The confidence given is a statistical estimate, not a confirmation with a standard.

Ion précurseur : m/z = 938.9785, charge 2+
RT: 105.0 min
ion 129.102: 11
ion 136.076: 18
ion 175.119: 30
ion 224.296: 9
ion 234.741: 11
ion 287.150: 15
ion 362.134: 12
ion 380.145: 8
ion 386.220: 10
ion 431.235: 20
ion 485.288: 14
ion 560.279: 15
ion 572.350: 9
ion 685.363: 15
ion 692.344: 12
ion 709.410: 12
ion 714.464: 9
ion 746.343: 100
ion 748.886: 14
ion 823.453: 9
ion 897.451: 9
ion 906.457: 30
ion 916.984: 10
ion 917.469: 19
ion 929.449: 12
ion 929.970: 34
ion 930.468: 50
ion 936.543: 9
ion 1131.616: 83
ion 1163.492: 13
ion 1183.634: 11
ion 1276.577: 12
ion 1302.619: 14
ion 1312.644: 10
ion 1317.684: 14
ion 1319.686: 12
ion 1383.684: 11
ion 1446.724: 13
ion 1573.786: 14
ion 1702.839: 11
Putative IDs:
- FRVVVLTNSDGEEQQR, 0.90
Mods: none
Elemental formula: C79H129N25O28
Error: -0.8 ppm
Bond coverage: 7 of 15
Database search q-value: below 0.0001
Source protein: E1 ubiquitin-activating enzyme (Uba1, Q8T0L3)
Protein positions: 304-319
Organism: Drosophila melanogaster
Neutral mass: 1875.942 Da
Residues whose order the peaks leave open: F1-R2, T7-D10, G11-E12
Fragment annotation:
175.119 y1
287.150 b2-NH3
386.220 b3-NH3
431.235 y3
485.288 b4-NH3
560.279 y4
714.464 b6
746.343 y6
929.970 prec-H2O^2
930.468 prec-NH3^2
1131.616 b10
1163.492 y10
1276.577 y11
1317.684 b12
1446.724 b13
1573.786 y14
1702.839 b15

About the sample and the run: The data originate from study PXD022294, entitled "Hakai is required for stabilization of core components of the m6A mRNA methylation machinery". Species sampled: Drosophila melanogaster. Sample conditions: strain: S2R+; material: cells; genotype: control knockdown (lacZ dsRNA). Digestion of the proteins employed trypsin. Spectra from Q Exactive Plus, fragmentation method HCD.